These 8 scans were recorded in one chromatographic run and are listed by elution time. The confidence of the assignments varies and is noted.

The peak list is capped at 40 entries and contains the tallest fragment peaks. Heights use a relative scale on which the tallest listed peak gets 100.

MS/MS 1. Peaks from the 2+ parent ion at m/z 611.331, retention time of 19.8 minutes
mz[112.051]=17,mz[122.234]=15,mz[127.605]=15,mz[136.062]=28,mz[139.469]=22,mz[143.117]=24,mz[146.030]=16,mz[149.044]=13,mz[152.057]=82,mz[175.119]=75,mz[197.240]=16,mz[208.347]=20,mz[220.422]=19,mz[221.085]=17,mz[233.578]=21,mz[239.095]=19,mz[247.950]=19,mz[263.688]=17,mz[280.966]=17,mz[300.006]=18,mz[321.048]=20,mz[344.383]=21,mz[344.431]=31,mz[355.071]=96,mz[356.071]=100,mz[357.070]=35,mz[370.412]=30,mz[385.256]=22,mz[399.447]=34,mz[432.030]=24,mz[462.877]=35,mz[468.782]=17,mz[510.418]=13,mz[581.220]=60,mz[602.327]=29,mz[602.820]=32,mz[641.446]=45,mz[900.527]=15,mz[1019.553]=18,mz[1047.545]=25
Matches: unknown

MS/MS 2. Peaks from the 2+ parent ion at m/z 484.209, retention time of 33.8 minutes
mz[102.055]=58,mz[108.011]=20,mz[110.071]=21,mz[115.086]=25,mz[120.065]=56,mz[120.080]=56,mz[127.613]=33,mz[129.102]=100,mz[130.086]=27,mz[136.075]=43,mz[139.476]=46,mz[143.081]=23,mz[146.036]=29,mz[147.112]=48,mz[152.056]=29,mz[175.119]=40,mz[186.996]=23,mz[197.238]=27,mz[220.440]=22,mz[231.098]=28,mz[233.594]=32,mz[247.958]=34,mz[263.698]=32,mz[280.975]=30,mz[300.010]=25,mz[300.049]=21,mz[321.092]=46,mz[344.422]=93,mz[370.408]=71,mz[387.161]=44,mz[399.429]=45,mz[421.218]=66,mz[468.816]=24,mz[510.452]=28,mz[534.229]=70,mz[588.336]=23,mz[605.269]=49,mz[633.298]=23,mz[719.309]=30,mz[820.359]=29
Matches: {"RDDFANET": "secure"}
Calculated monoisotopic mass: 966.4043 Da; Backbone bonds with an ion: 5 of 7; Cleavage: one end was not made by the enzyme
Assignments:
y1: 120.07
b3: 387.16
b4: 534.23
b5: 605.27
b6: 719.31
y1-H2O: 102.06
y2-H2O: 231.10
imm(F): 120.08

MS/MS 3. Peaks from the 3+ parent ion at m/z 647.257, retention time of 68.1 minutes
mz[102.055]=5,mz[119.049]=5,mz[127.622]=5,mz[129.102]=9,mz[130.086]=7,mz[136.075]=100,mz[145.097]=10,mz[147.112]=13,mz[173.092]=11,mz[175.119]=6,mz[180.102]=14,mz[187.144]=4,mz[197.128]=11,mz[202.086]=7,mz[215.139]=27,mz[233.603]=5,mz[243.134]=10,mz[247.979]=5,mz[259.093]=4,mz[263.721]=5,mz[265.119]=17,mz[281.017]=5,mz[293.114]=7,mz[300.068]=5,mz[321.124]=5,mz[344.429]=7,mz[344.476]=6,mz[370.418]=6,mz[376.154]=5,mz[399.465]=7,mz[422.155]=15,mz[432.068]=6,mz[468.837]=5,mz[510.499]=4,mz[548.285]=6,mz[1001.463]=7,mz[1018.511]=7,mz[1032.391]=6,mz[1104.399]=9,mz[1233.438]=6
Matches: {"YEEITASCSC[Glutathione]GNVMK": "uncertain"}
Assignments:
y1: 147.11
y5: 548.29
y9: 1233.44
b2: 293.11
b3: 422.16
y1-H2O: 129.10
y1-NH3: 130.09
a2: 265.12
TA-CO internal: 145.10
TA internal: 173.09
IT-CO internal: 187.14
IT-H2O internal: 197.13
IT internal: 215.14
EI internal: 243.13
EE internal: 259.09
imm(E): 102.06
imm(Y): 136.08

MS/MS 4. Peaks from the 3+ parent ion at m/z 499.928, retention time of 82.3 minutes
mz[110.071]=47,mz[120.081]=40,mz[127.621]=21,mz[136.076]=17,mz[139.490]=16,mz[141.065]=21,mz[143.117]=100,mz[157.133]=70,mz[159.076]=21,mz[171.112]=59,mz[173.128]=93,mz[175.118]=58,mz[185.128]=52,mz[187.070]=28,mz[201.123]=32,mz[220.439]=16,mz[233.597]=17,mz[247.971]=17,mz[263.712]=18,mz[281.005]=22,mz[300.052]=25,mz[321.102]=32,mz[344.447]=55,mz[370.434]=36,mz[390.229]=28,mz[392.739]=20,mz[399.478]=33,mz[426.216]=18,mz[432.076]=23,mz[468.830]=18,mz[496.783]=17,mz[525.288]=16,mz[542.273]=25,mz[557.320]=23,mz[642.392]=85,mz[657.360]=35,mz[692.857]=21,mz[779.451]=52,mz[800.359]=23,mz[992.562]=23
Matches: {"LGC[Cysteinyl]INVHGSLLPR": "probable"}
Calculated monoisotopic mass: 1496.7592 Da; Backbone bonds with an ion: 5 of 12
Assignments:
y1: 175.12
y6: 642.39
y7: 779.45
y7²⁺: 390.23
y9: 992.56
y9²⁺: 496.78
b2: 171.11
a2: 143.12
imm(H): 110.07

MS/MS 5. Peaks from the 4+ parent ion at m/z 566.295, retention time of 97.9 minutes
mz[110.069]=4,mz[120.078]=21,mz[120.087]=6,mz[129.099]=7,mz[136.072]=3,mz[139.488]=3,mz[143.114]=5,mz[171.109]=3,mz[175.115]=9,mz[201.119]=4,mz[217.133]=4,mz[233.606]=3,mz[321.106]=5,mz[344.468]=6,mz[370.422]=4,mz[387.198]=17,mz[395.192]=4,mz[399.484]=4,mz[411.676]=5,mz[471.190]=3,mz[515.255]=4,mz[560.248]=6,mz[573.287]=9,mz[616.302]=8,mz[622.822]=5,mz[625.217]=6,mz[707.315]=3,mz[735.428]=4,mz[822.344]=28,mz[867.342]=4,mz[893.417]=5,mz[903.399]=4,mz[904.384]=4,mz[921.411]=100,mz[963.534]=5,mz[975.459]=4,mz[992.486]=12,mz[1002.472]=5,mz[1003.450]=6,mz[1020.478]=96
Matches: {"HLDALLSSGHNVVGVFTQPDR": "probable"}
Calculated monoisotopic mass: 2261.1553 Da; Backbone bonds with an ion: 5 of 20
Assignments:
y3: 387.20
y4: 515.26
y5: 616.30
b11²⁺: 573.29
b12²⁺: 622.82
imm(H): 110.07
imm(F): 120.08

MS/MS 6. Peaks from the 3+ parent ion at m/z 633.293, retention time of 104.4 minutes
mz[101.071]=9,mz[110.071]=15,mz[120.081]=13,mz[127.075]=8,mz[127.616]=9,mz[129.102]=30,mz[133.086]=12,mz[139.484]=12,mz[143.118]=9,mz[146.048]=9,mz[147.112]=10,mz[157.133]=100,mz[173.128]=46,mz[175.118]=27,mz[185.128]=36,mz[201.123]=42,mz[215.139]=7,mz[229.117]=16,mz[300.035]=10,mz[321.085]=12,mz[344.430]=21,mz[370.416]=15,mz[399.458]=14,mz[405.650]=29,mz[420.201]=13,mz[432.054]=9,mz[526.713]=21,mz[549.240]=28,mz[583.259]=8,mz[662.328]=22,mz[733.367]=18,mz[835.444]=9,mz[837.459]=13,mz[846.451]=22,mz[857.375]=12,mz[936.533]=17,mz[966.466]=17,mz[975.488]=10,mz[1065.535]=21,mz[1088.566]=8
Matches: {"ALTEANGDIELAIENMR, carrying a calcium ion in place of two protons (+37.947 Da) at an undetermined site": "probable"}
Assignments:
y1: 175.12
y3: 420.20
y4: 549.24
y5: 662.33
y6: 733.37
y7: 846.45
y8: 975.49
y9: 1088.57
y15²⁺: 857.38
b2: 185.13
a2: 157.13

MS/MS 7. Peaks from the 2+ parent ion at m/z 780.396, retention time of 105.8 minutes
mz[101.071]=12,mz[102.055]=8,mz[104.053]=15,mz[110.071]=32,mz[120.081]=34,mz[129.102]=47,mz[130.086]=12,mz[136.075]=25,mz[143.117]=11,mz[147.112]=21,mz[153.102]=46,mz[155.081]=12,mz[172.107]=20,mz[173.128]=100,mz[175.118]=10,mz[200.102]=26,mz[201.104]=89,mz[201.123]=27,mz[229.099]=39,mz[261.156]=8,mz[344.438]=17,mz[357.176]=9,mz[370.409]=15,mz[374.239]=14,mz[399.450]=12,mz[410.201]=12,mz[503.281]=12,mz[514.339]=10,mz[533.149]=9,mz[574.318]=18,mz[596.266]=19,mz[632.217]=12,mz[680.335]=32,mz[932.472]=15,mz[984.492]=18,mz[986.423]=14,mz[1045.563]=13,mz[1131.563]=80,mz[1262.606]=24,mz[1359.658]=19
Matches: {"TVPMFN[Ammonia-loss]EALAELNK": "favoured"}
Assignments:
y1: 147.11
y2: 261.16
y3: 374.24
y4: 503.28
y5: 574.32
y9: 984.49
y10: 1131.56
y11: 1262.61
y12: 1359.66
y12²⁺: 680.34
b2: 201.12
y1-H2O: 129.10
y1-NH3: 130.09
a2: 173.13
PM-CO internal: 201.10
PM internal: 229.10
ELN internal: 357.18
imm(E): 102.06
imm(M): 104.05
imm(F): 120.08

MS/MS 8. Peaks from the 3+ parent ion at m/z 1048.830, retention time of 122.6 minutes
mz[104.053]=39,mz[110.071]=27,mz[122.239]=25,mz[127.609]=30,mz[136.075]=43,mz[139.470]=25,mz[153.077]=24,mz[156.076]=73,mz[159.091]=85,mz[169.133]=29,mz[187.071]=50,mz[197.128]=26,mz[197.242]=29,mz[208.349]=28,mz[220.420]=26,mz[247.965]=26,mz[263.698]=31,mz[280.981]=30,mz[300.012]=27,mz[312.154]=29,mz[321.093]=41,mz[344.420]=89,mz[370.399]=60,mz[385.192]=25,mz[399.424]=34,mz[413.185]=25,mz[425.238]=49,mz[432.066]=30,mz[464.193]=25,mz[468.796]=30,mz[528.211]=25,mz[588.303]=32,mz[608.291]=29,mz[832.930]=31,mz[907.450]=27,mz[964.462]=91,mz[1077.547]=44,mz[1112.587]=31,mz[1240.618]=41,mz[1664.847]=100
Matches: {"EGMLDSEAANYWLPVDIYIGGIEHAIMH": "probable"}
Calculated monoisotopic mass: 3143.4732 Da; Backbone bonds with an ion: 8 of 27; Cleavage: one end was not made by the enzyme
Assignments:
y1: 156.08
y5: 608.29
y8: 907.45
y9: 964.46
y10: 1077.55
y11: 1240.62
y15: 1664.85
y15²⁺: 832.93
b2: 187.07
b4-H2O: 413.19
b5-H2O: 528.21
PV-CO internal: 169.13
PV internal: 197.13
PVD internal: 312.15
LPVD internal: 425.24
NYW internal: 464.19
PVDIY internal: 588.30
imm(M): 104.05
imm(H): 110.07
imm(Y): 136.08
imm(W): 159.09

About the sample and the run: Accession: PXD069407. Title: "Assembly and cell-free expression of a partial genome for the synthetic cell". Recorded for this sample: material: cell-free expression reaction (PURE system); time: 16 h at 37 °C; extract: tryptic digest. The protease here was trypsin. Instrument used: Q Exactive.